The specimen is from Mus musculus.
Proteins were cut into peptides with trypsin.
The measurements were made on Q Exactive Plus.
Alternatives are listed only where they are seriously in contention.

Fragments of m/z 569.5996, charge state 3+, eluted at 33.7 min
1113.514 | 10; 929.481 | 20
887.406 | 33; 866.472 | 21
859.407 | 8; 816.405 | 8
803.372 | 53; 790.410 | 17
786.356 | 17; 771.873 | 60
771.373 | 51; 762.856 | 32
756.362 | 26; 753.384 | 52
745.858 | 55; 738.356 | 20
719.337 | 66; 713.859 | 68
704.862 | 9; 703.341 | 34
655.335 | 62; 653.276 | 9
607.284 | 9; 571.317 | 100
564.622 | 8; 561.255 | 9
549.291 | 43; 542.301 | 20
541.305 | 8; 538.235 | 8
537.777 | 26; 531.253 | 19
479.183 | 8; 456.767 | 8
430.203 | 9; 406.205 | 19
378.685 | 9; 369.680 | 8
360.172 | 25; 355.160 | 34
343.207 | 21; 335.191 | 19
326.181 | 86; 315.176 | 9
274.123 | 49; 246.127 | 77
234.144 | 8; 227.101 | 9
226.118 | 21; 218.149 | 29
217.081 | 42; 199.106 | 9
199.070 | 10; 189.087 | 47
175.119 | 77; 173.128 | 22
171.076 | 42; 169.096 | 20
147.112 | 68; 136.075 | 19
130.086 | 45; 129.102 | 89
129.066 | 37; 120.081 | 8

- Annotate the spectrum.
    129.102 y1-H2O
  713.859 y13-CH4SO^2
  147.112 y1
  719.337 y6
  655.335 y6-CH4SO
  771.873 y14-CH4SO^2 iso1
  745.858 y13^2
  803.372 y14^2
  771.373 y14-CH4SO^2
  189.087 a2
  130.086 y1-NH3
  217.081 b2
  355.160 internal PEQ
  887.406 b8
  218.149 y2
  756.362 b7
  360.172 y6^2
  738.356 b7-H2O
  531.253 b5
  199.070 b2-H2O
  378.685 b7^2
  430.203 internal N[Deamidated]GTR
  315.176 internal GTR
  859.407 a8
  369.680 b7-H2O^2

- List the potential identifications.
  1. TN[Deamidated]GTRPQMTPEQM[Oxidation]AK (prob. 95%)